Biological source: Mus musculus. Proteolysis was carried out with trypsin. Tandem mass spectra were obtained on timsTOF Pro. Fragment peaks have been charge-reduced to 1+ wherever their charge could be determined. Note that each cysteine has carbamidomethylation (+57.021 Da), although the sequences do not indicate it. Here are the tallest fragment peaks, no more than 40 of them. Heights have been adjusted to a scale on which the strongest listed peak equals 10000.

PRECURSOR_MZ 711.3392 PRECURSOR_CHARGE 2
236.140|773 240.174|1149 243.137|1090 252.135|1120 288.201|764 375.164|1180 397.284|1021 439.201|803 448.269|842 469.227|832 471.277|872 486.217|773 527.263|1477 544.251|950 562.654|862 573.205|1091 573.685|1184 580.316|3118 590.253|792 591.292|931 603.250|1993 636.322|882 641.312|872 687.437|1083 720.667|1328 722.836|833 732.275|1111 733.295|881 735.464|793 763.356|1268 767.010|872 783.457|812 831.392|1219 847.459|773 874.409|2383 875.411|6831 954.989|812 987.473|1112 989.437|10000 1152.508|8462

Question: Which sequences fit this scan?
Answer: GLVYDYMYELR [0.99]

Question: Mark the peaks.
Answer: 288.20 [y2], 486.22 [y7-H2O^2+], 580.32 [y4], 874.41 [y6], 989.44 [y7], 1152.51 [y8]

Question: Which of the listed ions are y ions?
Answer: y2, y4, y6, y7 and y8.

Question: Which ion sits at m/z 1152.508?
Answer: m/z 1152.508 represents y8, namely the last 8 residues (YDYMYELR), charge 1+.

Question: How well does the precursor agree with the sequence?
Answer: Theoretical m/z = 711.3421, thus error = -4.1 ppm.

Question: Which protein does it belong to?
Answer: Dynein axonemal heavy chain 12 (Dnah12, Q3V0Q1), residues 1821 to 1831.